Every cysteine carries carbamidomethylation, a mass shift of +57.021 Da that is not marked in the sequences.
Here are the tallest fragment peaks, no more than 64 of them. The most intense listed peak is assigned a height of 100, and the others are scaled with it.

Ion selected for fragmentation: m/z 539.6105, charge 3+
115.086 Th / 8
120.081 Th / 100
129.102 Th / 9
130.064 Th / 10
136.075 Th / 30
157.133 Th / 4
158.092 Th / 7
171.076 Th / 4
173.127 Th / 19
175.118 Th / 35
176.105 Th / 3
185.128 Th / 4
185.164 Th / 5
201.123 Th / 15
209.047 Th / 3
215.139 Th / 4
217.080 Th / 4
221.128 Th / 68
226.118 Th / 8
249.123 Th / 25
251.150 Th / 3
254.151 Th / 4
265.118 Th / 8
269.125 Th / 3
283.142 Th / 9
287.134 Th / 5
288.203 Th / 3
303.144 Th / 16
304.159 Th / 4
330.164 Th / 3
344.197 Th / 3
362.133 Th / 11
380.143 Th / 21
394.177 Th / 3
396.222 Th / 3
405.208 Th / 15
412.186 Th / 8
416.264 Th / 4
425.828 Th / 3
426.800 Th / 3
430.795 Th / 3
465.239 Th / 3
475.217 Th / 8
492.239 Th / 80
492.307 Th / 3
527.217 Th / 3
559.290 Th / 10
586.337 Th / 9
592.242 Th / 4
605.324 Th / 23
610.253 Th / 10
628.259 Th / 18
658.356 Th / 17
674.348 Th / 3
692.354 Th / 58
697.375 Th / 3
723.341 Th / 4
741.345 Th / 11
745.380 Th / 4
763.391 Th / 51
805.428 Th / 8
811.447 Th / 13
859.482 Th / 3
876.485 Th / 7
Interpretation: TFYTDILASLSTER
Conf.: 0.99
Modified residues: none | Elemental formula: C72H113N17O25 | Monoisotopic mass: 1615.8094 Da | Mass error: +0.2 ppm | Bonds covered: 11 of 13 | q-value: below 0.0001 | From protein: Beta-glucosidase (C6T8A2) | Observed mass: 1615.810 Da | Residues whose order the peaks leave open: T1-F2, T4-D5
Explained peaks:
ion	m/z
F immonium	120.081
Y immonium	136.075
int(LA-CO)	157.133
y1-NH3	158.092
int(SL-CO)	173.127
y1	175.118
int(LA)	185.128
int(SL)	201.123
int(TD)	217.080
a2	221.128
b2	249.123
int(YT)	265.118
y2-NH3	287.134
y2	304.159
int(TDI)	330.164
int(YTD-H2O)	362.133
int(YTD)	380.143
b3-H2O	394.177
y3	405.208
b3	412.186
y4-NH3	475.217
y4	492.239
y5	605.324
b5-H2O	610.253
b5	628.259
y6-H2O	674.348
y6	692.354
b6	741.345
y7-H2O	745.380
y7	763.391

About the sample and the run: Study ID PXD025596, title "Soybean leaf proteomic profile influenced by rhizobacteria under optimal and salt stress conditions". Taxon: Glycine max. Recorded for this sample: material: leaf; setting: growth chamber, vermiculite; time: 28 days after planting. Digest: trypsin. Acquired on Q Exactive HF.